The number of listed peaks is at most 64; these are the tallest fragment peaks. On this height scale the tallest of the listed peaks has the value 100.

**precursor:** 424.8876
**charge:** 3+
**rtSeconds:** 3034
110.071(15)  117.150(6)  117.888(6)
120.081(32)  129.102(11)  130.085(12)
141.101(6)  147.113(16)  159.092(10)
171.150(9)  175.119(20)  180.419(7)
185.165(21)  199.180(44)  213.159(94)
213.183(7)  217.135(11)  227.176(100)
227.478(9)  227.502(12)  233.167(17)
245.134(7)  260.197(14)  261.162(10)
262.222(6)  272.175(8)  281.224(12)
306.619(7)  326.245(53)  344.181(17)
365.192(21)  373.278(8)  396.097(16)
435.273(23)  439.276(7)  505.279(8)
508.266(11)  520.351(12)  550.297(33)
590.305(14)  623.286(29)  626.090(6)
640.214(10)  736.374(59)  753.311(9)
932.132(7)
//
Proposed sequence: C[Pyro-carbamidomethyl]DHPFLFLIK
Est. probability: 70%
Neutral mass: 1271.641 Da
Fragment annotation:
- immonium H, 110.071
- immonium F, 120.081
- y1-H2O, 129.102
- y1-NH3, 130.085
- y1, 147.113
- y2, 260.197
- y3, 373.278
- b3, 396.097
- y7^2, 439.276
- y4, 520.351
- b5, 640.214
- b6, 753.311

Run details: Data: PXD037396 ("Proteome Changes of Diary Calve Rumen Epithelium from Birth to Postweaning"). Sample from Bos taurus. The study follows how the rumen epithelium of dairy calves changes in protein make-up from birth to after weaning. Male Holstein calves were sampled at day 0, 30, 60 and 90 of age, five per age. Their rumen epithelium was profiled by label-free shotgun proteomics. Experimental condition: strain: Holstein; material: rumen epithelium. Digestion: trypsin. MS/MS on Q Exactive HF, fragmentation by HCD.